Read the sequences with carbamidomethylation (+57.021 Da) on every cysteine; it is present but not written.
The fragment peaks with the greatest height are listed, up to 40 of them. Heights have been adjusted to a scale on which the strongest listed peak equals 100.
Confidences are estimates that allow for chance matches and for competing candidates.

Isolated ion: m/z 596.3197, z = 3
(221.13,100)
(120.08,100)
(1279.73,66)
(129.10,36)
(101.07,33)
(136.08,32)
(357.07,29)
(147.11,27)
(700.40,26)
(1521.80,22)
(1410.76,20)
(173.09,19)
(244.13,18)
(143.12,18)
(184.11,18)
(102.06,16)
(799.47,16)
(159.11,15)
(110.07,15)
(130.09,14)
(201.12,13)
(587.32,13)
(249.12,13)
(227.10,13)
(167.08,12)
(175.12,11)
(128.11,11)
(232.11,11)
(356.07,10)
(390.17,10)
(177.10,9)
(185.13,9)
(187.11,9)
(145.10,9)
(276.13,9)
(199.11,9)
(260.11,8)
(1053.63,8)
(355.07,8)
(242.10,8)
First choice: TFQMPEYLKLEFIK
Reliability: 90%
Lower-ranked matches: none found
Calculated mass: 1785.9375 Da | Bonds covered: 5 of 13 | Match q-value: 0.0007 | Source protein: Replication factor C subunit 2 (RFC2, P53033)
What each peak is:
101.07,immonium Q
102.06,immonium E
120.08,immonium F
129.10,y1-H2O
130.09,y1-NH3
136.08,immonium Y
147.11,y1
199.11,internal-PE-CO
221.13,a2
227.10,internal-PE
232.11,internal-QM-CO
249.12,b2
260.11,internal-QM
276.13,internal-FQ
390.17,internal-PEY
1053.63,y8
1279.73,y10
1410.76,y11
1521.80,y12-NH3

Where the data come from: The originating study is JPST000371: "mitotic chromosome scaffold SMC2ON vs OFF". Species: Gallus gallus. The proteins were cleaved with trypsin. Acquisition was done on LTQ Orbitrap Velos.